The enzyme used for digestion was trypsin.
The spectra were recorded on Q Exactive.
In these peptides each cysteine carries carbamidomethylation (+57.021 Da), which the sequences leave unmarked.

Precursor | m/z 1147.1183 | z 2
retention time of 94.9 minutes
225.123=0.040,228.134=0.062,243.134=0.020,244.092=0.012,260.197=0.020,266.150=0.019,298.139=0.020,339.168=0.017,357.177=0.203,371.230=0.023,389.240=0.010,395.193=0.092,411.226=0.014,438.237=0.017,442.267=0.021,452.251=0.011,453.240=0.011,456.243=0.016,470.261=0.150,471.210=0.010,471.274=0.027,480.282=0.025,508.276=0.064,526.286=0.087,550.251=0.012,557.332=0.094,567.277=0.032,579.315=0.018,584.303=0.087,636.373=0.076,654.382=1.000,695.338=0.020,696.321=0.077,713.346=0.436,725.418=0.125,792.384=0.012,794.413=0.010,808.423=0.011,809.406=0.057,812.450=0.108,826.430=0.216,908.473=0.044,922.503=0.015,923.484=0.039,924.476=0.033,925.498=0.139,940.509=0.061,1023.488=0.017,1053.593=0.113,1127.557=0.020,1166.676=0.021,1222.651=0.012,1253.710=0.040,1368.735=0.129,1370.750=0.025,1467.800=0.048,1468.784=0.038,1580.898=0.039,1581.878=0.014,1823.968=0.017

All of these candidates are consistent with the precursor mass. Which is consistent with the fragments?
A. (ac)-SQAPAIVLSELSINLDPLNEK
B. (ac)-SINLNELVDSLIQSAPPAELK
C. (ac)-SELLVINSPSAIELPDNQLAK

B, namely (ac)-SINLNELVDSLIQSAPPAELK.

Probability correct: 0.99
Explained peaks:
- 654.382: y(6)+
- 713.346: b(6)+
- 826.430: b(7)+
- 357.177: b(3)+
- 470.261: b(4)+
- 925.498: b(8)+
- 1368.735: y(13)+
- 725.418: y(7)+
- 1053.593: y(10)+
- 812.450: y(8)+
- 557.332: y(5)+
- 395.193: internal PPAE
- 584.303: b(5)+
- 696.321: b(6)-NH3+
- 636.373: y(6)-H2O+
- 508.276: internal PPAEL
- 228.134: internal IN
- 940.509: y(9)+
- 809.406: b(7)-NH3+
- 1467.800: y(14)+
- 908.473: b(8)-NH3+
- 225.123: b(2)-H2O+
- 1253.710: y(12)+
- 923.484: y(9)-NH3+
- 1580.898: y(15)+
- 567.277: b(5)-NH3+
- 371.230: y(3)-H2O+
- 442.267: y(4)-H2O+
- 1166.676: y(11)+
- 243.134: b(2)+
- 298.139: internal PAE
- 695.338: b(6)-H2O+
- 260.197: y(2)+
- 1127.557: b(10)+
- 266.150: internal APP
- 1823.968: y(17)+
- 339.168: b(3)-H2O+
- 456.243: internal NELV
- 922.503: y(9)-H2O+
- 411.226: internal PAEL
- 244.092: internal NE
- 452.251: b(4)-H2O+
- 808.423: b(7)-H2O+
- 389.240: y(3)+